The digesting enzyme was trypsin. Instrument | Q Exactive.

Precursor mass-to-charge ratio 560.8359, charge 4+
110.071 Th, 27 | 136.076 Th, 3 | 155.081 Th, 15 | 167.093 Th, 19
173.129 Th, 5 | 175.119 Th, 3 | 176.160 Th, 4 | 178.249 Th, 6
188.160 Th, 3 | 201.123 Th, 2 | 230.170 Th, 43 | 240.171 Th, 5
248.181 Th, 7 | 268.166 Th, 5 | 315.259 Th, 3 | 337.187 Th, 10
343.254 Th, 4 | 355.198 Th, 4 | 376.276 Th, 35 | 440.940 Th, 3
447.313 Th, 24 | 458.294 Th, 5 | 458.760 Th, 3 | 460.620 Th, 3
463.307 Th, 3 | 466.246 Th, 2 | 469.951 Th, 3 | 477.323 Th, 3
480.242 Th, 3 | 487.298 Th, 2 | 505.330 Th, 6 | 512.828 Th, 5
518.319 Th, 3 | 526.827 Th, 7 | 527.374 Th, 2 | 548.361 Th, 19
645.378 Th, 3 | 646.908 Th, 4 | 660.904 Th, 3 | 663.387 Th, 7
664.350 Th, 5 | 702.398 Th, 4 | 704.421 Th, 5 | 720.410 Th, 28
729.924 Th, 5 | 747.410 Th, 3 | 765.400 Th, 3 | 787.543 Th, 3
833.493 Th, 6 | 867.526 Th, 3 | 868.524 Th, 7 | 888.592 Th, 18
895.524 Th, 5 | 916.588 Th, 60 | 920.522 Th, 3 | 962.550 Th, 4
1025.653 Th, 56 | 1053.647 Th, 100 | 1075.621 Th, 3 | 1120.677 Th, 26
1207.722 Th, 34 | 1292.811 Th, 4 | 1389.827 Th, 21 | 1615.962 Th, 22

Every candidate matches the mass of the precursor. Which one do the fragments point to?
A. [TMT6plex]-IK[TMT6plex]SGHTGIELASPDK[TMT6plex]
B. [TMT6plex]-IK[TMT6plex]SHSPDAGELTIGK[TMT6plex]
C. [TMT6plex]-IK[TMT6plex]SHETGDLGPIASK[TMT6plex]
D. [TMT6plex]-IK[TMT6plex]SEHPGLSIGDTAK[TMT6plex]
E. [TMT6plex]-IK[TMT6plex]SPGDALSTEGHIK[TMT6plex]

Option D. The number of matched b and y ions is 3 for A, 3 for B, 6 for C, 16 for D and 3 for E.

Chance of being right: 99%
Assignments:
1053.647: b5
916.588: b4
1025.653: a5
230.170: tag ion
376.276: y1
1207.722: b7
720.410: y5
110.071: Imm-H
447.313: y2
1389.827: b9-18
548.361: y3
888.592: a4
155.081: int PG
663.387: y4
833.493: y6
173.129: int LS-28
704.421: b9^2
268.166: int PGL
343.254: b1
702.398: y5-18
355.198: int PGLS
660.904: b8^2
440.940: b8^3
920.522: y7
518.319: b5-18^2
645.378: y4-18
315.259: a1
787.543: b3
469.951: b9^3
201.123: int LS